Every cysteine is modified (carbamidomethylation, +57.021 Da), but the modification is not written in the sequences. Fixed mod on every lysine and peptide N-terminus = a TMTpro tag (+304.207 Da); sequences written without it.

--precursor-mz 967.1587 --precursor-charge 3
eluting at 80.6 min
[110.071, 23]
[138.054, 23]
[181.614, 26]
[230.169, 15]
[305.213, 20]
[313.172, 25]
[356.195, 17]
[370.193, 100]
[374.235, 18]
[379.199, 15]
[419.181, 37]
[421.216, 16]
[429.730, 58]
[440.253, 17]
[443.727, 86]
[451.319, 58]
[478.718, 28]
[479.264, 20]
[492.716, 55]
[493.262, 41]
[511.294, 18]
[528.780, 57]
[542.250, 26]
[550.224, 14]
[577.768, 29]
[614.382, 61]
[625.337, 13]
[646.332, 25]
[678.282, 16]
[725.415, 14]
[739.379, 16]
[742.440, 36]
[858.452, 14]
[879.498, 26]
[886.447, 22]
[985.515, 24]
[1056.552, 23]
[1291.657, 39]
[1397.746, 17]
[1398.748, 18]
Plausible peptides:
1. S(+79.97)HNNFVAILDLPEGEHQYK (secure, 99%)
PTMs: phosphorylation on S1
Calculated monoisotopic mass: 2898.4563 Da
Mass error: -0.7 ppm
Explained intensity: 79%
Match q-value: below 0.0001
Observed mass: 2898.454 Da
Labelled peaks:
b4-H3PO4++: 370.193
b5-H3PO4++: 443.727
y2: 614.382
y1: 451.319
b7-H3PO4++: 528.780
b5++: 492.716
b6-H3PO4++: 493.262
y8: 1291.657
b4++: 419.181
y3: 742.440
b7++: 577.768
b6++: 542.250
y4: 879.498
b3-H3PO4++: 313.172
y8++: 646.332
b6-H3PO4: 985.515
b7-H3PO4: 1056.552
immonium H: 110.071
b5-H3PO4: 886.447
whole tag: 305.213
b10-H3PO4 iso1: 1398.748
b2-H3PO4: 511.294
b10-H3PO4: 1397.746
y4++: 440.253
internal PEGEHQ: 678.282
b4-H3PO4: 739.379
internal PEGEH: 550.224
y3-NH3: 725.415
b3-H3PO4: 625.337

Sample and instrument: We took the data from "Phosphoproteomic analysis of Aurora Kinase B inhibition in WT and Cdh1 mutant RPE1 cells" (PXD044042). Source organism: Homo sapiens. Sample conditions: strain: RPE1; material: cells; tmt mix: wild type and Cdh1 mutant, barasertib and untreated. The digesting enzyme was trypsin. The fragmentation method was HCD, and the measurements were made on Orbitrap Eclipse.